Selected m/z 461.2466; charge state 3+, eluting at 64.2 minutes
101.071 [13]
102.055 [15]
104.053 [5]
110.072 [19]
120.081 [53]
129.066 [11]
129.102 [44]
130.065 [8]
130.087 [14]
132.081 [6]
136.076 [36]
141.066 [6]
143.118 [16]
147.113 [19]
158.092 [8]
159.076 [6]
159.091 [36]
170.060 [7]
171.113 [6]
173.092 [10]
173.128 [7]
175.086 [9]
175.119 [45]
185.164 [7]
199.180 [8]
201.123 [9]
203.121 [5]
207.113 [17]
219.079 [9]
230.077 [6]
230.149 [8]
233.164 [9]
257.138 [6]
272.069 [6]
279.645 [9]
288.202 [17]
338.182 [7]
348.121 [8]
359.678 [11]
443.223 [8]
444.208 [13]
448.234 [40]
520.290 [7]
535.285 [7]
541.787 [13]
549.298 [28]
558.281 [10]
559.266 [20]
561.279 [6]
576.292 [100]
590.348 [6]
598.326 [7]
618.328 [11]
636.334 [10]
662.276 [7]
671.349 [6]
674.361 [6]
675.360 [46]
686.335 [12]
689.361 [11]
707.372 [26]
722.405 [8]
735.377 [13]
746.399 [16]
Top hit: TKGFTTAVQC[Carbamidomethyl]LR
Confidence in the match: firm, 99%
PTMs: carbamidomethylation on C10
Chemical formula: C59H100N18O18S
Calculated mass: 1380.7184 Da
Precursor mass error: -0.3 ppm
Bonds covered: 8 of 11
Source protein: 1-acyl-sn-glycerol-3-phosphate acyltransferase gamma (Agpat3, Q9D517)
Protein positions: 208-219
Precursor neutral mass: 1380.718 Da
Peaks accounted for:
ion	m/z
immonium Q	101.071
immonium F	120.081
int. AV-CO	143.118
y1-NH3	158.092
int. AV	171.113
int. TA	173.092
y1	175.119
b2	230.149
y2	288.202
y5²⁺	338.182
y3	448.234
b5	535.285
y4-H2O	558.281
y4-NH3	559.266
y4	576.292
b6-H2O	618.328
b6	636.334
y5	675.360
b7-H2O	689.361
b7	707.372
y6	746.399

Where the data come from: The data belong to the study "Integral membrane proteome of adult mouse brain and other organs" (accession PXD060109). Species: Mus musculus. Sample conditions: genotype: wild type; material: intestine; extract: integral membrane fraction (carbonate-extracted); time: adult. The peptides result from digestion with trypsin.